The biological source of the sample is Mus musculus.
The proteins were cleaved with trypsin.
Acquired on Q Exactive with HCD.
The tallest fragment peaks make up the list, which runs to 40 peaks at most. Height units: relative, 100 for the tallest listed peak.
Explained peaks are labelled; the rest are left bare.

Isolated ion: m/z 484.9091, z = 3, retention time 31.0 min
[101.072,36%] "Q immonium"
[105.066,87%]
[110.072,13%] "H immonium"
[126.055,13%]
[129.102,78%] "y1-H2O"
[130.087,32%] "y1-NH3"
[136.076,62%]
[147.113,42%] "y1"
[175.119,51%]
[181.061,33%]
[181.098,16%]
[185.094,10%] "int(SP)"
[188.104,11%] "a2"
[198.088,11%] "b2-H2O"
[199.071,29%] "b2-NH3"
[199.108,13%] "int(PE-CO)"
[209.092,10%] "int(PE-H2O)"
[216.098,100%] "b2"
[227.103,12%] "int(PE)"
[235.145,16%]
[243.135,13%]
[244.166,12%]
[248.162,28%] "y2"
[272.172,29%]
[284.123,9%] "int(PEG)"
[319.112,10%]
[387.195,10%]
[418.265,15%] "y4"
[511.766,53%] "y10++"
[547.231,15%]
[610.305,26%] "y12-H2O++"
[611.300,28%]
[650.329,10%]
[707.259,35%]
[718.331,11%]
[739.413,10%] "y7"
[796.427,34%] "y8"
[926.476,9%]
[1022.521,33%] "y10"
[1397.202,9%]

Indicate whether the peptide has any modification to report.
None to report.

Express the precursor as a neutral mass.
1451.705 Da. Working: subtract the proton mass 1.00728 from the m/z, then multiply by 3.

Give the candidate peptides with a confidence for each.
SQQSPEGPSHGLTK
Chance of being right: 99%

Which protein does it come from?
Canalicular multispecific organic anion transporter cMOAT (Q9JIH8), residues 263 to 276.

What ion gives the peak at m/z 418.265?
Ion y4 is the peak at m/z 418.265: the last 4 residues (GLTK), charge 1+.

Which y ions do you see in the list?
y1, y2, y4, y7, y8 and y10.